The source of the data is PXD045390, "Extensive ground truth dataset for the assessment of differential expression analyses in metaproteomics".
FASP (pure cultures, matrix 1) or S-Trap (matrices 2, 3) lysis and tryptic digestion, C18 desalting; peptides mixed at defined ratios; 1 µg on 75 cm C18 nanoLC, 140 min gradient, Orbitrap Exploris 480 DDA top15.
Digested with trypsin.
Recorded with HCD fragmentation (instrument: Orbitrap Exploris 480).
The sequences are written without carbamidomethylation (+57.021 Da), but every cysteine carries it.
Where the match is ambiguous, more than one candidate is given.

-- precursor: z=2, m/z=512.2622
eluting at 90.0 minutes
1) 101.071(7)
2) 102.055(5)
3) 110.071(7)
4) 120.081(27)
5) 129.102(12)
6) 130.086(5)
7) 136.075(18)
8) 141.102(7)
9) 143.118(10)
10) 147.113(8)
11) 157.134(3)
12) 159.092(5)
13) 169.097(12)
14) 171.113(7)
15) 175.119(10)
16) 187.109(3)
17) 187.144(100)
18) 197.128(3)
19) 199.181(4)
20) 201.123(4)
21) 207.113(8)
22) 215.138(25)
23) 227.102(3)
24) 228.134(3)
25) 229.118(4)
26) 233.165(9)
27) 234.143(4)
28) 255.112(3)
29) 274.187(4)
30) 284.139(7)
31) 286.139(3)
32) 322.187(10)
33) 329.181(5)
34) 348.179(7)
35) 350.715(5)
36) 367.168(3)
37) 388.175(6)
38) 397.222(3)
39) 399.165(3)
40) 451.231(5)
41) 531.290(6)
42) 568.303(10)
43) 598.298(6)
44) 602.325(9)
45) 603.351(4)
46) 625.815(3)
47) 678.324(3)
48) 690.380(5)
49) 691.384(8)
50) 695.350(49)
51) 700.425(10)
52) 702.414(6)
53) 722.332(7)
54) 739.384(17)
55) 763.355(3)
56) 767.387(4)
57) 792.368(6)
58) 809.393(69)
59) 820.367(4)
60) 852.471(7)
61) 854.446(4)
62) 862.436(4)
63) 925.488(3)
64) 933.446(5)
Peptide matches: {"TINPFEFR": "90%"}
Mods: none | Elemental formula: C48H70N12O13 | Calculated mass: 1022.5185 Da | Precursor error: -8.5 ppm | Share of listed intensity explained: 53% | Backbone bonds with an ion: 6 of 7 | Measured neutral mass: 1022.510 Da | Residues the ladder does not order: T1-I2
Assigned peaks:
- y1+ +R, 175.12
- y2+ +F, 322.19
- y3+ +E, 451.23
- y4+ +F, 598.30
- y5+ +P, 695.35
- y5++, 348.18
- y6+ +N, 809.39
- b2+ +TI, 215.14
- b3+ +N, 329.18
- y5-NH3+, 678.32
- y6-NH3+, 792.37
- b2-H2O+, 197.13
- a2+, 187.14
- internal IN, 228.13
- immonium E, 102.06
- immonium F, 120.08